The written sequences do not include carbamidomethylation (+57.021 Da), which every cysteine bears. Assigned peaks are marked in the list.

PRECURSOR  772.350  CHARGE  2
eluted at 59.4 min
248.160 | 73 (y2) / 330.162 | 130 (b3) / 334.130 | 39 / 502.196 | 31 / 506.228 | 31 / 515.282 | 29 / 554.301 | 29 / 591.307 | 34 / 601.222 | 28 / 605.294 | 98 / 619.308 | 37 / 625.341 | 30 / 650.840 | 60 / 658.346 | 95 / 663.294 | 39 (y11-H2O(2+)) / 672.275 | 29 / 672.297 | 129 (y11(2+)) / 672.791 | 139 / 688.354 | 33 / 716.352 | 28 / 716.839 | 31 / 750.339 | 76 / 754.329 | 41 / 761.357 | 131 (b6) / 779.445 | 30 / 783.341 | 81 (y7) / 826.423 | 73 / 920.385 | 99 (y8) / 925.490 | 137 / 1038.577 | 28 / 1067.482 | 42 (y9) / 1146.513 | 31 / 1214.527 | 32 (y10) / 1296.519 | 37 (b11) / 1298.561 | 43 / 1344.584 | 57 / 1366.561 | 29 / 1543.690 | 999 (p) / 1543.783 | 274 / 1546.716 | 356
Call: TVEFFHTMGMDTK
Posterior probability: 99%
Modified residues: none
Chemical formula: C68H102N16O21S2
Calculated monoisotopic mass: 1542.6847 Da
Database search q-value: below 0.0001
Precursor neutral mass: 1542.685 Da
Stretches of unproven order: T1-V2, T7-D11, T12-K13

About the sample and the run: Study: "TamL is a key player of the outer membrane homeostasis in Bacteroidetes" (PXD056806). Sampled organism(s): Flavobacterium johnsoniae. Recorded for this sample: medium: CYE medium. Proteolytic enzyme: trypsin. The instrument in this experiment was timsTOF Pro.